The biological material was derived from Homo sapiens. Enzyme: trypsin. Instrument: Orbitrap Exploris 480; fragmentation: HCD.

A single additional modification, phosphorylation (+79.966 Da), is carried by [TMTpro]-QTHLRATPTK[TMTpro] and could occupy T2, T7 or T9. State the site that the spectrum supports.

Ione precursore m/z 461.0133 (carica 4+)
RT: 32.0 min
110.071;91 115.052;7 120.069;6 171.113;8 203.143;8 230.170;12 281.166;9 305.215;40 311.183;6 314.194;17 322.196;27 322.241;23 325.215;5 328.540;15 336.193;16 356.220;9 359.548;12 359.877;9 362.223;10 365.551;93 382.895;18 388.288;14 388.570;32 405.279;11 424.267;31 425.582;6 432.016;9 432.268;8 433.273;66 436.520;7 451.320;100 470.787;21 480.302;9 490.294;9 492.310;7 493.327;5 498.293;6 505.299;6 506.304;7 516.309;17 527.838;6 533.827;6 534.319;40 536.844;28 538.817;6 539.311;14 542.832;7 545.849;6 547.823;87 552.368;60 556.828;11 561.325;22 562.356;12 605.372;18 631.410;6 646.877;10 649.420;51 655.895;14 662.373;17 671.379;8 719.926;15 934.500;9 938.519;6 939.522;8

The modification sits at T7, so the peptide is [TMTpro]-QTHLRAT[Phospho]PTK[TMTpro]. y3^2+ at 325.215, y2 at 552.368 and y3 at 649.420 can be explained by T7 but not by T9. Evidence: b5^3+ at 314.194, b5^2+ at 470.787 and b2 at 534.319. Fits T7. Does not fit T2.

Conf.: secure
Annotation:
  110.071 imm H
  305.215 intact tag
  314.194 b5^3+
  325.215 y3^2+
  336.193 b3^2+
  405.279 a1
  433.273 b1
  436.520 p-H3PO4^4+
  451.320 y1
  470.787 b5^2+
  480.302 y6-H3PO4^2+
  506.304 b6^2+
  516.309 b2-H2O
  534.319 b2
  536.844 y7-H3PO4^2+
  547.823 b7-H3PO4^2+
  552.368 y2
  605.372 y8-H3PO4^2+
  631.410 y3-H2O
  646.877 b9-H3PO4^2+
  649.420 y3
  655.895 y9-H3PO4^2+
  671.379 b3